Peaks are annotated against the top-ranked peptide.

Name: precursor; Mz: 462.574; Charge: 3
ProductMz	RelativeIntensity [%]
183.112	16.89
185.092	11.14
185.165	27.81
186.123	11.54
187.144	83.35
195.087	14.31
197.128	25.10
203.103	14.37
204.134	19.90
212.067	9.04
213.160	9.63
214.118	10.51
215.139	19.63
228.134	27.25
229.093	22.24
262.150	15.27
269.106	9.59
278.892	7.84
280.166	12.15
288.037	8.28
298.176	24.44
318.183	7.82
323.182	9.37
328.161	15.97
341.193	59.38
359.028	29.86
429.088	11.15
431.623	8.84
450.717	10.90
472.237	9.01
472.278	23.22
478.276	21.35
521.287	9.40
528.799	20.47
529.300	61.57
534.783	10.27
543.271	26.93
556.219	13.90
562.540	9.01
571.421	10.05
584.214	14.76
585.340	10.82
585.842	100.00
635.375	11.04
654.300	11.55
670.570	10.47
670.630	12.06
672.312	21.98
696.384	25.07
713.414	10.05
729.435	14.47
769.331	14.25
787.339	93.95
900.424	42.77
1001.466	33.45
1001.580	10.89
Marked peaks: 204.134: y2 +GK, 341.193: y3 +H, 472.237: y4 +M, 543.271: y5 +A, 672.312: y6 +E, 787.339: y7 +D, 900.424: y8 +I, 450.717: y8^2, 1001.466: y9 +T, 186.123: y2-H2O, 323.182: y3-H2O, 654.300: y6-H2O, 769.331: y7-H2O
Call: AVLTTIDEAMHGK
Estimated confidence: very strong
Modified residues: none | Monoisotopic mass: 1384.7021 Da | Matched intensity: 30% | Backbone bonds with an ion: 8 of 12 | Protein match: Basic membrane protein A (bmpA, Q8KDL1) | Neutral mass: 1384.700 Da

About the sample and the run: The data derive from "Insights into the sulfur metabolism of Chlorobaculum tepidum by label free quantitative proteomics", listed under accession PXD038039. Source species: Chlorobaculum tepidum TLS. Sample details: material: whole cell lysate; time: 20 hours post incubation. Digested with trypsin. Fragmentation = HCD.